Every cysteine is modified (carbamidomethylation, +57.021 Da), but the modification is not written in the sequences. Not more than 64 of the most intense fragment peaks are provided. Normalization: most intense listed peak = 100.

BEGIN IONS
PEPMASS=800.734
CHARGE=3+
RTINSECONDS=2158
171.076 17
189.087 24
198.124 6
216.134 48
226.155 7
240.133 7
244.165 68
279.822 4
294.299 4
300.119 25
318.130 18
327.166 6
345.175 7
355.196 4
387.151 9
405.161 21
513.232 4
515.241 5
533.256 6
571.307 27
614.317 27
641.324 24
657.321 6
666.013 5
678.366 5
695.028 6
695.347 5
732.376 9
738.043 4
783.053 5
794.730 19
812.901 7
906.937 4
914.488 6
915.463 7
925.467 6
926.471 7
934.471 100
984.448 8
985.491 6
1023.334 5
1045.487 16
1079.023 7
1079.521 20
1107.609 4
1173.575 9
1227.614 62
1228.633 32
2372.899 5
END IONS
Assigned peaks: 171.076 = b2-H2O, 189.087 = b2, 198.124 = int. SK-H2O, 216.134 = int. SK, 226.155 = y2-H2O, 244.165 = y2, 300.119 = b3-H2O, 318.130 = b3, 327.166 = int. ESK-H2O, 345.175 = int. ESK, 355.196 = y3-H2O, 387.151 = b4-H2O, 405.161 = b4, 513.232 = int. PASQE, 515.241 = b5-H2O, 533.256 = b5, 571.307 = y5, 614.317 = y11++, 641.324 = int. PASQEK, 657.321 = int. PTDTNK, 678.366 = y12++, 695.028 = y19+++, 738.043 = y20+++, 794.730 = precursor-H2O+++, 906.937 = b17-NH3++, 914.488 = y8, 915.463 = b17++, 925.467 = y17-H2O++, 934.471 = y17++, 1045.487 = b10, 1079.023 = b20++, 1173.575 = b11, 1227.614 = y11
ID: STESKPASQEKPTDTNKPTEPK (90%)
Modified residues: none
Elemental formula: C100H166N28O40
Theoretical neutral mass: 2399.1816 Da
Share of listed intensity explained: 82%
Bond coverage: 9 of 21
Precursor neutral mass: 2399.180 Da
Specificity: one end was not made by the enzyme

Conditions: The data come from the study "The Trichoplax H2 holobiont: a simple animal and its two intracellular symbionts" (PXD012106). Derived from Trichoplax sp. H2. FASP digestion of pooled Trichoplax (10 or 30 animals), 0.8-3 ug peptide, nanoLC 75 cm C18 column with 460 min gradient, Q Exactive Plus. The digestion used trypsin. Fragmentation by HCD.